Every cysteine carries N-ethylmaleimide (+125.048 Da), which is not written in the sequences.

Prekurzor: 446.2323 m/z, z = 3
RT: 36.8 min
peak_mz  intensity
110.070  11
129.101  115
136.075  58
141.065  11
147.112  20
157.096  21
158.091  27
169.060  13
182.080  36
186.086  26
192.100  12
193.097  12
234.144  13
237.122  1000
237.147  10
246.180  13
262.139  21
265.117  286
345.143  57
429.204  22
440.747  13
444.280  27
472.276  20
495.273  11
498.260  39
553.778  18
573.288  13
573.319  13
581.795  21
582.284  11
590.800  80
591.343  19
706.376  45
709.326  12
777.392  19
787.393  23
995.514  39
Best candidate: GVGQDGLHTPIDK
Certainty: 99%
Other candidates: none
Modifications: none; Molecular formula: C57H93N17O20; Theoretical neutral mass: 1335.6783 Da; Mass error: -2.4 ppm; Matched intensity: 20%; Bonds covered: 7 of 12; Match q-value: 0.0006; Source protein: Salivary gland secretion 1 (FGENESH: predicted gene_14.135, A0A0K3CM42); Organism: Rhodotorula toruloides; Order not fixed by the main ion series: G1-V2, G3-Q4, G6-H8, P10-I11
Peaks accounted for: 147.112 -> y1, 262.139 -> y2, 472.276 -> y4, 573.319 -> y5, 440.747 -> y8^2, 995.514 -> y9, 498.260 -> y9^2, 590.800 -> y11^2, 157.096 -> b2, 553.778 -> y10-17^2, 581.795 -> y11-18^2, 582.284 -> y11-17^2, 129.101 -> a2, 110.070 -> H immonium

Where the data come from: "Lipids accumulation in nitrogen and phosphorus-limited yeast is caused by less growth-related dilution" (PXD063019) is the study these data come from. Species listed for the study: Yarrowia lipolytica and Rhodotorula toruloides. Sample conditions: strain: IFO0880; material: cells; method: label-free data-dependent acquisition, Orbitrap Fusion Lumos. Digestion enzyme: trypsin. Tandem mass spectra were obtained by HCD.